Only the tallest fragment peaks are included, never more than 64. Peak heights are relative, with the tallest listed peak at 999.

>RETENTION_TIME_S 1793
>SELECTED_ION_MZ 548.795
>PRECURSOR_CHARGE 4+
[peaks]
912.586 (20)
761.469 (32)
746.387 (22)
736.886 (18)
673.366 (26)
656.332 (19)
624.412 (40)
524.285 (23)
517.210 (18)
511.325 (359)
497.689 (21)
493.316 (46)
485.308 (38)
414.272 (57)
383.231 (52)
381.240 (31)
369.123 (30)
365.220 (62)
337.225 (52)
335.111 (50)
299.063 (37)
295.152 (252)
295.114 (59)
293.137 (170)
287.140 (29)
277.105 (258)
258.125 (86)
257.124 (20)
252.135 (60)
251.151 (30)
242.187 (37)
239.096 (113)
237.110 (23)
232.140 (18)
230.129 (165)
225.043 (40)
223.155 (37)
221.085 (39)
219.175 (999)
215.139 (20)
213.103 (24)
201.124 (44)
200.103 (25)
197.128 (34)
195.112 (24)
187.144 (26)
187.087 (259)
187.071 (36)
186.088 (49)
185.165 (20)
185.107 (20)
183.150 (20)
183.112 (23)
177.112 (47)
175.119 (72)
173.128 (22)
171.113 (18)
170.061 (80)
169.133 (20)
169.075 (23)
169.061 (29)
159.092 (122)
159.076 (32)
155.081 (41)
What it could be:
* AWADLKQADEFGVHIPPGIK (90%)
Modified residues: none
Formula: C102H154N26O28
Intensity explained: 20%
Cleavages seen: 5 of 19
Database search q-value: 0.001
Protein: Putative Mercuric reductase (NITMOv2_1011, A0A0K2G917)
Protein positions: 91-110
Precursor neutral mass: 2191.151 Da
Residues whose order the peaks leave open: A1-W2, A3-V13, P17-K20
Fragment assignments: y5 at 511.33, a2 at 230.13, W immonium at 159.09, b2 at 258.13, y4 at 414.27, y6 at 624.41, y2-H2O at 242.19, y7 at 761.47, y7²⁺ at 381.24

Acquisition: Species: Nitrospira moscoviensis. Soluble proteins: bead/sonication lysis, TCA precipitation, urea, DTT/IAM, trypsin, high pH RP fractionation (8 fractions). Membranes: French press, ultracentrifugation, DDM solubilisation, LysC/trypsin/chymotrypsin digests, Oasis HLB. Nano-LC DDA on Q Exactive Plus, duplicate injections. The sample: strain: M-1; genome: NZ_CP011801.1; material: cells; medium: NOB mineral salts medium with nitrite; setting: membrane bioreactor, steady state; extract: membrane protein fraction (DDM solubilised). Proteins were proteolysed with trypsin.